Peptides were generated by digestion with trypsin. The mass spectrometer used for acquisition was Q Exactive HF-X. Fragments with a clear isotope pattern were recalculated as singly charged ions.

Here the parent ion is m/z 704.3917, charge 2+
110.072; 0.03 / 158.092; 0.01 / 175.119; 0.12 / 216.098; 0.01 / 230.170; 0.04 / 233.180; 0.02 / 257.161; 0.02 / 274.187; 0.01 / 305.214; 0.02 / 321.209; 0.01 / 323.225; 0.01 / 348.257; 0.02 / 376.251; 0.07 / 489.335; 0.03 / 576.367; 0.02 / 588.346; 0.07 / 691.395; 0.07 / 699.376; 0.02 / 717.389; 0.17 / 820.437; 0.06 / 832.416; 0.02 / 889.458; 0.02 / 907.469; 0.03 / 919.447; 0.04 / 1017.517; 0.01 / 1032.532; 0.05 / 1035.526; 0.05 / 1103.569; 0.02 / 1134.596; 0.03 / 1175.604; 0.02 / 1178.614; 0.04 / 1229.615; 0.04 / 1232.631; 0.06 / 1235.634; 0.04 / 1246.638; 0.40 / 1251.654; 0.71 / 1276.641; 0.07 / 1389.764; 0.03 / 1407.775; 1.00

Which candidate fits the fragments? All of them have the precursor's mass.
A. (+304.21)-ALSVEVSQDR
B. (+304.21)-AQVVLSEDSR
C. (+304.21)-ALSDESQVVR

(+304.21)-ALSDESQVVR, option C.

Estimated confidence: confident, 99%
Fragment ions: {"175.119": "y1", "274.187": "y2", "588.346": "y5", "717.389": "y6", "832.416": "y7", "919.447": "y8", "1032.532": "y9", "376.251": "b1", "489.335": "b2", "576.367": "b3", "691.395": "b4", "820.437": "b5", "907.469": "b6", "1035.526": "b7", "1134.596": "b8", "158.092": "y1-17", "257.161": "y2-17", "699.376": "y6-18", "889.458": "b6-18", "1017.517": "b7-18", "348.257": "a1", "1407.775": "prec", "305.214": "tag ion"}